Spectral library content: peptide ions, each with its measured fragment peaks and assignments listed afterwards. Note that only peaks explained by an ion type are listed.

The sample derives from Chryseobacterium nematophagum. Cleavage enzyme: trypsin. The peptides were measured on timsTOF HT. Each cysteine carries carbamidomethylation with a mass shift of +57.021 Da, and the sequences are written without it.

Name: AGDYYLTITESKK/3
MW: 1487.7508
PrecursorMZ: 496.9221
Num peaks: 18
336.119 143 int GDY
362.246 116 y3
460.283 272 y8++
499.186 110 int GDYY
532.808 88 y9-H2O++
541.806 97 y9++
542.227 197 a5
570.226 176 b5
592.330 982 y5
614.830 145 y10-NH3++
705.416 781 y6
709.353 147 y12++
766.333 124 b7-H2O
788.455 91 y7-H2O
806.458 999 y7
919.552 799 y8
1082.597 231 y9
1417.728 435 y12
Confidence in the match: confident, 99%